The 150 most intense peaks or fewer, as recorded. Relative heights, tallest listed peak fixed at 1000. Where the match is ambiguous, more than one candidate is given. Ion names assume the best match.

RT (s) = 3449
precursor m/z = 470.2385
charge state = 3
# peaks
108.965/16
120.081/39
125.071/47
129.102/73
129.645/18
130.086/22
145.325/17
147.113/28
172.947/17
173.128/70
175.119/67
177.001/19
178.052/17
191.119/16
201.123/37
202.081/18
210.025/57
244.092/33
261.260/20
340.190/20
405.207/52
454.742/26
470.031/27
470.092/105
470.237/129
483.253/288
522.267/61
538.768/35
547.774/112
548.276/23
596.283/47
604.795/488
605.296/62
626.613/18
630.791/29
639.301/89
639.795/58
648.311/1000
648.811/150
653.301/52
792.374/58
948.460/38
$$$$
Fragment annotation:
ion	m/z
a(2)	173.13
y(1)	175.12
b(2)	201.12
internal SN	202.08
internal NE	244.09
y(6)²⁺	405.21
y(7)²⁺	454.74
prec³⁺	470.24
y(8)²⁺	483.25
y(4)	522.27
y(9)-H2O²⁺	538.77
y(9)²⁺	547.77
y(9)²⁺ M+1	548.28
y(10)-NH3²⁺	596.28
y(10)²⁺	604.80
y(10)²⁺ M+1	605.30
y(11)-H2O²⁺	639.30
y(11)²⁺	648.31
y(11)²⁺ M+1	648.81
y(6)-NH3	792.37
First choice: LSNEGVMRPYSR
Posterior probability: 99%
Molecular formula: C59H97N19O19S
Error: +0.6 ppm
Intensity explained: 79%
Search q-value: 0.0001
Species: Trypanosoma cruzi
Observed mass: 1407.694 Da
Order not fixed by the main ion series: M7-R8, P9-S11

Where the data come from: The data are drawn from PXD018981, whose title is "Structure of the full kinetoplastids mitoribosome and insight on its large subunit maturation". Species listed for the study: Leishmania tarentolae and Trypanosoma cruzi cruzi. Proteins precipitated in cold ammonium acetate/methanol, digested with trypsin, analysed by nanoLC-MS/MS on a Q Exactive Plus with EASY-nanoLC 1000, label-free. Enzyme used for proteolysis: trypsin.